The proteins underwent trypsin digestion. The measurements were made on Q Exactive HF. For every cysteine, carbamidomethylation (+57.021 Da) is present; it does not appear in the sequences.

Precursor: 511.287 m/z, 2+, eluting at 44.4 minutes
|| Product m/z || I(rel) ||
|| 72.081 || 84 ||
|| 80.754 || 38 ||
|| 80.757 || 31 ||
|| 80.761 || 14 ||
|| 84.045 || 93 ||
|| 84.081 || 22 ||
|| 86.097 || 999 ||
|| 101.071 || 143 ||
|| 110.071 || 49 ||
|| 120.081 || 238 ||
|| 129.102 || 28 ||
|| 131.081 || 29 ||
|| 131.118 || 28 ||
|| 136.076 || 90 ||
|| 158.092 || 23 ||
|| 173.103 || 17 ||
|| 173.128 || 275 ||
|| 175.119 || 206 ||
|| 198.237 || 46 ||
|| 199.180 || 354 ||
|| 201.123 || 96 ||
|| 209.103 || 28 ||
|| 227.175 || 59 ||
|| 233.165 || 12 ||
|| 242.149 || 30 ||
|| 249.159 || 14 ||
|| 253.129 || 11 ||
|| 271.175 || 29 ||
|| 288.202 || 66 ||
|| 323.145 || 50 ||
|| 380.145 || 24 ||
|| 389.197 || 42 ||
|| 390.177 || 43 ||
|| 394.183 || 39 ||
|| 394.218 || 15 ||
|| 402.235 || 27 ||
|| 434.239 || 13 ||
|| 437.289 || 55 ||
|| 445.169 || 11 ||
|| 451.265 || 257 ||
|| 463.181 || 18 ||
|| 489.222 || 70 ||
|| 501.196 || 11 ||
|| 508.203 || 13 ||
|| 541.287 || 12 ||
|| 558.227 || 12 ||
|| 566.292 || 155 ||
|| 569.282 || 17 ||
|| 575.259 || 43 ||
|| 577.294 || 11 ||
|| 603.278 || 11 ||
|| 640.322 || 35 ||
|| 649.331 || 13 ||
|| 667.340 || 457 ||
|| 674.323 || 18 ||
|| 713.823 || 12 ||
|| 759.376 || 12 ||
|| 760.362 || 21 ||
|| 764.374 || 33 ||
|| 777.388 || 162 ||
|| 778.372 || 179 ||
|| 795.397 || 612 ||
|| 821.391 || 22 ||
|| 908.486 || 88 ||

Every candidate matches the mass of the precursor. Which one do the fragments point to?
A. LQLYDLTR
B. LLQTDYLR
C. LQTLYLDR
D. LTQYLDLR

B (LLQTDYLR). Matched ions (b and y): 4 for A, 8 for B, 4 for C and 3 for D.

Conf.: 99%
Peak annotations: y1 at 175.119, y2 at 288.202, y3 at 451.265, y4 at 566.292, y5 at 667.340, y6 at 795.397, y7 at 908.486, b2 at 227.175, y1-NH3 at 158.092, y2-NH3 at 271.175, y3-NH3 at 434.239, y5-H2O at 649.331, y6-H2O at 777.388, y6-NH3 at 778.372, y6-H2O^2+ at 389.197, a2 at 199.180, int LQ at 242.149, int TDY at 380.145, int QTDY at 508.203, Imm-Q-NH3 at 84.045, Imm-L/I at 86.097, Imm-Q at 101.071, Imm-Y at 136.076
Likely co-fragmented peptide: SLFVANHAY (2+), giving b2 at 201.123, y3 at 390.177, y5 at 575.259, y6 at 674.323, y7 at 821.391